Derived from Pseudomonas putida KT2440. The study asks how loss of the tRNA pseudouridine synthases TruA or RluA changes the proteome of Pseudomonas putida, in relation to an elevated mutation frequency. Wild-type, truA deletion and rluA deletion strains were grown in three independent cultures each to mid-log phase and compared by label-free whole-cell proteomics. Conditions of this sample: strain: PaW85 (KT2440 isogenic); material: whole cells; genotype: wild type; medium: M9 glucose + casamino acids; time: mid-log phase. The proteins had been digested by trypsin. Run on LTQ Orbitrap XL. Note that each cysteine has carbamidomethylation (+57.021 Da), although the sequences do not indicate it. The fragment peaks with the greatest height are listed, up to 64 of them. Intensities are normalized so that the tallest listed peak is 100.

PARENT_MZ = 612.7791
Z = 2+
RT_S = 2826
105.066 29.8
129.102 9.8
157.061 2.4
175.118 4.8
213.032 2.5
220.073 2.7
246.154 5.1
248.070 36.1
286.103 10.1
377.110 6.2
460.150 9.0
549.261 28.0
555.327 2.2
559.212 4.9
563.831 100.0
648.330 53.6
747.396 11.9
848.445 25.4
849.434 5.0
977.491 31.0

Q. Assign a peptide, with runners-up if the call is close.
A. SCETVVSSEAR [99%]

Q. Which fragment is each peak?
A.
175.118  y1
246.154  y2
549.261  y5
648.330  y6
747.396  y7
848.445  y8
977.491  y9
248.070  b2
377.110  b3
460.150  b4-18
559.212  b5-18
220.073  a2

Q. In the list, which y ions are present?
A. y1, y2, y5, y6, y7, y8 and y9.

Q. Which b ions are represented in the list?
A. b2 and b3.

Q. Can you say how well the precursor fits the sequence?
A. Calculated m/z: 612.7799; error: -1.3 ppm.

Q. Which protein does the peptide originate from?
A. DNA helicase-related protein (PP_3691, Q88GN0), residues 1384 to 1394.